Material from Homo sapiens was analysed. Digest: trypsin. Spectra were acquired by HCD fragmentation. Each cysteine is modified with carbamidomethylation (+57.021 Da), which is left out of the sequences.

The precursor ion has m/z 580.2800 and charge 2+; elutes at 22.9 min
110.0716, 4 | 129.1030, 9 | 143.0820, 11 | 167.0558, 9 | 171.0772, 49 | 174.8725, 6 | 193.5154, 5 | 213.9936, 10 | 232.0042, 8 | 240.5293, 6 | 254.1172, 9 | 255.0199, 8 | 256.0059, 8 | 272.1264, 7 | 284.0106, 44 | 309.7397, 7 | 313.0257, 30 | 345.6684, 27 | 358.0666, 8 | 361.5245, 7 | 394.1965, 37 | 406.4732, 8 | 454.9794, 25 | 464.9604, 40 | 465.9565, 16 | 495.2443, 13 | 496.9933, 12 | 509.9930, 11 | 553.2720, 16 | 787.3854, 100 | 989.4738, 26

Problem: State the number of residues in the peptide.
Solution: Residues: 9.

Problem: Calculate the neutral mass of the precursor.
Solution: 1158.545 Da; that is (m/z − 1.00728) times 2.

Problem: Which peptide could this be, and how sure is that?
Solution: [+42.0106]-QTTPHSQYR
Estimated confidence: confident, 99%
Other possibilities: none in contention

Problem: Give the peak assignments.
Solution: 110.0716 [H immonium] | 143.0820 [a1] | 171.0772 [b1] | 254.1172 [b2-H2O] | 272.1264 [b2] | 345.6684 [y5(2+)] | 394.1965 [y6(2+)] | 495.2443 [y8(2+)] | 553.2720 [y4] | 787.3854 [y6] | 989.4738 [y8]

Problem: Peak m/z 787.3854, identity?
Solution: The ion observed at m/z 787.3854 is y6. It represents the last 6 residues (PHSQYR), charge 1+.

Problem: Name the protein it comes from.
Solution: Pleckstrin homology domain-containing family O member 1 (PLEKHO1, Q53GL0), residues 397 to 405.

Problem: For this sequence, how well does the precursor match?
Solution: Calculated m/z 580.2782 implies an error of +3.2 ppm.